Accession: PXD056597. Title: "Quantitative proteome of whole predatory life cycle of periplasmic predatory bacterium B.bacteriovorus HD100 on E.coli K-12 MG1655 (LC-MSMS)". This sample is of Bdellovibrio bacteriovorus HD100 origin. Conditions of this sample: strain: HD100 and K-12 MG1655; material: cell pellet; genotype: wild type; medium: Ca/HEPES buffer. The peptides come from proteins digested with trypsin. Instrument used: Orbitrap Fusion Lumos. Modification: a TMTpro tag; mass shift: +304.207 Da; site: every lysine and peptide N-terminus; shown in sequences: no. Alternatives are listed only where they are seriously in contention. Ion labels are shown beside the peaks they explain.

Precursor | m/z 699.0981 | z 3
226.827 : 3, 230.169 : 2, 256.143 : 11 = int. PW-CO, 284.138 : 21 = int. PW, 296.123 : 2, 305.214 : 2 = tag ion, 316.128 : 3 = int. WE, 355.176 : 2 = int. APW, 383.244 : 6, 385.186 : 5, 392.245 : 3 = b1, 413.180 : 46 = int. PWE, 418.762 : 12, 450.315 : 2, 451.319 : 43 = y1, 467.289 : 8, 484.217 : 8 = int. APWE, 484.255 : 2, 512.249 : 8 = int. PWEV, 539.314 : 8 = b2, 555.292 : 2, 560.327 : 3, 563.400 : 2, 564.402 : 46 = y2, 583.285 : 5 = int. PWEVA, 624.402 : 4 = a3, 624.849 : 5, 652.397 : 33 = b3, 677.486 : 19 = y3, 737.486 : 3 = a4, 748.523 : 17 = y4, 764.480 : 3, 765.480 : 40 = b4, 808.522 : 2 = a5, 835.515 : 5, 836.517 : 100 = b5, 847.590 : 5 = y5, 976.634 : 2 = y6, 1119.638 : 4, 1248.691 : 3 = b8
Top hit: SFLIAPWEVAILK
Probability correct: 0.99
Formula: C90[13C]14H165N17[15N]4O23
Share of listed intensity explained: 87%
Cleavages seen: 11 of 12
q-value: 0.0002
Taxon: Bdellovibrio bacteriovorus
Neutral mass: 2094.272 Da
Residues the ladder does not order: P6-W7